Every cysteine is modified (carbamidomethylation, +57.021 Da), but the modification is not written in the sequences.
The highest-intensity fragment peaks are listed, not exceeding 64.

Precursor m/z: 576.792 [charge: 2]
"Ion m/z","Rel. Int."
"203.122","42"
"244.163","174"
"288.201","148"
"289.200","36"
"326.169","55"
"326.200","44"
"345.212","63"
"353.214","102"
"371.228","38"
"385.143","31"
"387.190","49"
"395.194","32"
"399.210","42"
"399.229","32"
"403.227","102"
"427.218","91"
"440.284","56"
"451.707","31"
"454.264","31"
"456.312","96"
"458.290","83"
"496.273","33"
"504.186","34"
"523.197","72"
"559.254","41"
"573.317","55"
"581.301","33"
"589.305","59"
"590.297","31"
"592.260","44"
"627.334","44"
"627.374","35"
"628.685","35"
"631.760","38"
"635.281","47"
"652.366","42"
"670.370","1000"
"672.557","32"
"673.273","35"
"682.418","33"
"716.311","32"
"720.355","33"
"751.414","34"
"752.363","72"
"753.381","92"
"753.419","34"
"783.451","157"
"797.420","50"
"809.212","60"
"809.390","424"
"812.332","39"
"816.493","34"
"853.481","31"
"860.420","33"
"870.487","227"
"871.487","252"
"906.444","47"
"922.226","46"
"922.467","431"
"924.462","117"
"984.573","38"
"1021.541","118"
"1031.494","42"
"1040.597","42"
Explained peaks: {"y2 +IR": 288.201, "y3 +D": 403.227, "y4 +W": 589.305, "y5 +Y": 752.363, "y6 +G": 809.390, "y7 +L": 922.467, "y8 +V": 1021.541, "a2": 203.122}
Rank 1: MVLGYWDIR - very strong
Calculated monoisotopic mass: 1151.5798 Da; Intensity explained: 25%; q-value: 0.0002; Precursor neutral mass: 1151.569 Da; Specificity: one end was not made by the enzyme; Order not fixed by the main ion series: I8-R9

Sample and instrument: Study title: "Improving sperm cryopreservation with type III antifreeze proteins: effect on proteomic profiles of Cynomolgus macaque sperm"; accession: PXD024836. Conditions of this sample: organism: Macaca fascicularis; material: sperm. The protease here was trypsin. Spectrometer: timsTOF Pro.